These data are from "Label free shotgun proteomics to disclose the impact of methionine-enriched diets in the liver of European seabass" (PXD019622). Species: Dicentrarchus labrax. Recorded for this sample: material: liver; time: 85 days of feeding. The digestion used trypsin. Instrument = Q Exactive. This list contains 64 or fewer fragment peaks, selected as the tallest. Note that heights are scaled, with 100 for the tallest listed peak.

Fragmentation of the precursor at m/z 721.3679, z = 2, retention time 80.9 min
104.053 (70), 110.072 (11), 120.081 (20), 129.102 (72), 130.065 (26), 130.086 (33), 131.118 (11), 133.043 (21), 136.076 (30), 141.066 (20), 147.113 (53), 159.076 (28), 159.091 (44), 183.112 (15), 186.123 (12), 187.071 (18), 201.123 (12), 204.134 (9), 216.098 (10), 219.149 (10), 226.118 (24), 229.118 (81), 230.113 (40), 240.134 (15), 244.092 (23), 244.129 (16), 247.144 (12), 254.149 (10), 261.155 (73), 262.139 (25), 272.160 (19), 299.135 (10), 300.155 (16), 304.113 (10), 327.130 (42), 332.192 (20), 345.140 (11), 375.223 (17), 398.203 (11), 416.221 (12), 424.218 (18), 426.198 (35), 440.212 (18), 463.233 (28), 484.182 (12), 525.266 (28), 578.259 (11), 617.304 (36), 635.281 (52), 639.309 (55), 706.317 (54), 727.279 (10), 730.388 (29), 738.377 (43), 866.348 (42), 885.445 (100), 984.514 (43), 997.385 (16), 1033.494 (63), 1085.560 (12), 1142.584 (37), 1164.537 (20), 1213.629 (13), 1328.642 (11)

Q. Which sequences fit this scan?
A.
#1 LN[+0.9840]AGTVFVNTYNK - near certain, 99%

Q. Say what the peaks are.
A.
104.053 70 ?
110.072 11 ?
120.081 20 imm(F)
129.102 72 y1-H2O
130.065 26 ?
130.086 33 y1-NH3
131.118 11 ?
133.043 21 ?
136.076 30 imm(Y)
141.066 20 int(GT-H2O)
147.113 53 y1
159.076 28 int(GT)
159.091 44 ?
183.112 15 ?
186.123 12 ?
187.071 18 int(N[+0.9840]A)
201.123 12 a2
204.134 9 ?
216.098 10 int(NT)
219.149 10 int(VF-CO)
226.118 24 ?
229.118 81 b2
230.113 40 int(AGT)
240.134 15 ?
244.092 23 int(N[+0.9840]AG)
244.129 16 y2-NH3
247.144 12 int(VF)
254.149 10 ?
261.155 73 y2
262.139 25 ?
272.160 19 a3
299.135 10 ?
300.155 16 b3
304.113 10 ?
327.130 42 ?
332.192 20 ?
345.140 11 int(N[+0.9840]AGT)
375.223 17 ?
398.203 11 ?
416.221 12 ?
424.218 18 y3
426.198 35 ?
440.212 18 b5-H2O
463.233 28 ?
484.182 12 ?
525.266 28 y4
578.259 11 ?
617.304 36 ?
635.281 52 ?
639.309 55 y5
706.317 54 ?
727.279 10 ?
730.388 29 ?
738.377 43 y6
866.348 42 ?
885.445 100 y7
984.514 43 y8
997.385 16 ?
1033.494 63 ?
1085.560 12 y9
1142.584 37 y10
1164.537 20 ?
1213.629 13 y11
1328.642 11 y12

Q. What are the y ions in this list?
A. y1, y2, y3, y4, y5, y6, y7, y8, y9, y10, y11 and y12.

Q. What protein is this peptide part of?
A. formyltetrahydrofolate dehydrogenase (aldh1l1, A0A8C4HCS5), residues 892 to 904.

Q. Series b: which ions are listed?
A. b2 and b3.

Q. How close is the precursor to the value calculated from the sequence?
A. The deviation from the calculated m/z of 721.3697 is -2.5 ppm.